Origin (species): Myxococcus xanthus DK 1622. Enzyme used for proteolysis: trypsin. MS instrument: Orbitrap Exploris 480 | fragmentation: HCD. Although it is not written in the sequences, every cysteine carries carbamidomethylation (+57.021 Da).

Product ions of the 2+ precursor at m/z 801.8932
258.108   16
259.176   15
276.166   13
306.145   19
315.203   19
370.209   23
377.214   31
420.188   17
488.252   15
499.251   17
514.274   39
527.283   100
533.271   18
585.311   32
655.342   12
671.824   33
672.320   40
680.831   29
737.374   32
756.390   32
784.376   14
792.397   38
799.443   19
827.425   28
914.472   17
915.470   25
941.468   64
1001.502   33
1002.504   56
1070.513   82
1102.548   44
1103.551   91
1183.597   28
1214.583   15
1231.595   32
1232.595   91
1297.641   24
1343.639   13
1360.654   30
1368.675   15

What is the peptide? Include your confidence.
YAANLENATQPDAPK
Estimated confidence: very high

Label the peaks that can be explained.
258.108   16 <none>
259.176   15 <none>
276.166   13 <none>
306.145   19 <b3>
315.203   19 <y3>
370.209   23 <int AANL>
377.214   31 <none>
420.188   17 <b4>
488.252   15 <none>
499.251   17 <none>
514.274   39 <none>
527.283   100 <y5>
533.271   18 <b5>
585.311   32 <none>
655.342   12 <y6>
671.824   33 <none>
672.320   40 <none>
680.831   29 <none>
737.374   32 <none>
756.390   32 <y7>
784.376   14 <none>
792.397   38 <none>
799.443   19 <none>
827.425   28 <y8>
914.472   17 <none>
915.470   25 <none>
941.468   64 <y9>
1001.502   33 <none>
1002.504   56 <none>
1070.513   82 <y10>
1102.548   44 <none>
1103.551   91 <none>
1183.597   28 <y11>
1214.583   15 <none>
1231.595   32 <none>
1232.595   91 <none>
1297.641   24 <y12>
1343.639   13 <none>
1360.654   30 <none>
1368.675   15 <y13>

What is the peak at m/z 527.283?
The ion y5 gives the peak at m/z 527.283; it corresponds to the last 5 residues (PDAPK), charge 1+.